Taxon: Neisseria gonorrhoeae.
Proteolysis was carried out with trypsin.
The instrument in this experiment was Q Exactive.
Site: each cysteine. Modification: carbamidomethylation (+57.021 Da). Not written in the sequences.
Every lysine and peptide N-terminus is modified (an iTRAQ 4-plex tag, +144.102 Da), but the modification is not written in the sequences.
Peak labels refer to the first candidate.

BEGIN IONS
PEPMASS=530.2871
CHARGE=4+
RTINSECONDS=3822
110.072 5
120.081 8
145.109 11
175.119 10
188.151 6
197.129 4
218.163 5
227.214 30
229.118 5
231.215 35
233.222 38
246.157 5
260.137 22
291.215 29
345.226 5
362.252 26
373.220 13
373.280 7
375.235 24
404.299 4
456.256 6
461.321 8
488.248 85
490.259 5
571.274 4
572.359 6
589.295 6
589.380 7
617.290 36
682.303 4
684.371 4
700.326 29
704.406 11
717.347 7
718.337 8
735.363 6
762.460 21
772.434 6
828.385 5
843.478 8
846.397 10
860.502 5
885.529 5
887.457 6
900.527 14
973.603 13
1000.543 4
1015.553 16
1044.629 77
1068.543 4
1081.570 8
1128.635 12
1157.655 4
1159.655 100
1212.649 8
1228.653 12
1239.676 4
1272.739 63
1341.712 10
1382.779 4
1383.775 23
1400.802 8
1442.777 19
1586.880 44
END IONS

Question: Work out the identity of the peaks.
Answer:
145.109: whole tag
229.118: int LD
260.137: b1+
291.215: y1+
345.226: a2+
362.252: y2+
373.220: b2+
456.256: int DALR
461.321: y3+
488.248: b3+
589.295: a4+
589.380: y4+
617.290: b4+
700.326: b5-H2O+
704.406: y5+
718.337: b5+
828.385: b6-H2O+
843.478: y6-NH3+
846.397: b6+
860.502: y6+
1044.629: y8+
1159.655: y9+
1272.739: y10+
1382.779: y11-H2O+
1383.775: y11-NH3+
1400.802: y11+

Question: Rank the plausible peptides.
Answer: DLDETQLDALRDQVAK - near certain

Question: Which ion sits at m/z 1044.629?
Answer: At m/z 1044.629: y8+, corresponding to the last 8 residues (ALRDQVAK), charge 1+.

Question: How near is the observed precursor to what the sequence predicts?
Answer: A theoretical m/z of 530.2875 puts the error at -0.7 ppm.

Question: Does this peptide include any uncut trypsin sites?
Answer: 1: after R11.

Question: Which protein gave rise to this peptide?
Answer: Small ribosomal subunit protein uS13 (rpsM, Q5F5U9), residues 47 to 62.